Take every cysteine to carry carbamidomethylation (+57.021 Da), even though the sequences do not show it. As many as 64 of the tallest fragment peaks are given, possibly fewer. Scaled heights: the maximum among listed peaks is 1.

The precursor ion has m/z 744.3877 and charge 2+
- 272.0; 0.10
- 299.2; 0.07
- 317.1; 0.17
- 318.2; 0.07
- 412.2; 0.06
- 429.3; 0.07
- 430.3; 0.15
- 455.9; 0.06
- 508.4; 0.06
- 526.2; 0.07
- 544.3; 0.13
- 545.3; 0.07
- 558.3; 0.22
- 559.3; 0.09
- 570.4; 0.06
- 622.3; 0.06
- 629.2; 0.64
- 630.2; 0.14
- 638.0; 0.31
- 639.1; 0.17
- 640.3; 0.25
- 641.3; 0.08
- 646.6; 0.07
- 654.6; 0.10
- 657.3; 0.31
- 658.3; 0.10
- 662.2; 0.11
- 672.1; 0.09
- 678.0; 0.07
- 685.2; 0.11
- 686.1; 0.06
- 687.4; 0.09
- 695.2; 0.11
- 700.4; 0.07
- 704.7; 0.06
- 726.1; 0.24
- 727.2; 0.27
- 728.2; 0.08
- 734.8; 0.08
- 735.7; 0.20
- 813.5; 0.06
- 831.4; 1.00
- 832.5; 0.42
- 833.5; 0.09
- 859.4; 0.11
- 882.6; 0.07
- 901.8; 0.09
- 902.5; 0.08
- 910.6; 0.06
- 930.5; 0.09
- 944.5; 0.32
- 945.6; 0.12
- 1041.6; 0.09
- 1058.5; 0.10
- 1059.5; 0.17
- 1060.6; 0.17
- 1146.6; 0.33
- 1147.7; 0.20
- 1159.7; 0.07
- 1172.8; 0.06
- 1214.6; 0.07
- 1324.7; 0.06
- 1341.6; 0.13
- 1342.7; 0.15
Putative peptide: VNQSDISDAQIK[Acetyl]K (confident)
Modifications: acetylation on K12
Chemical formula: C62H106N18O24
Calculated monoisotopic mass: 1486.7627 Da
Mass error: -1.3 ppm
Share of listed intensity explained: 65%
Cleavages seen: 10 of 12
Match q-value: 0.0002
Labelled peaks:
y7+ 831.4
y5+ 629.2
y7+ 13C 832.5
y10+ 1146.6
y8+ 944.5
b6+ 657.3
y11++ 638.0
b6-NH3+ 640.3
y4+ 558.3
y10+ 13C 1147.7
p-H2O++ 735.7
y2+ 317.1
y9+ 1059.5
y3+ 430.3
y5+ 13C 630.2
b5+ 544.3
b12+ 1341.6
y8+ 13C 945.6
b8+ 859.4
b6+ 13C 658.3
b10+ 1058.5
y4+ 13C 559.3
b9+ 930.5
b6-NH3+ 13C 641.3
b4+ 429.3
y2-H2O+ 299.2
b5-H2O+ 526.2
b12-NH3+ 1324.7
y7-H2O+ 813.5
b4-NH3+ 412.2

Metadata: The digestion used trypsin. Measured on LTQ Orbitrap Elite (CID). Fragment m/z values are accurate only to about 0.5.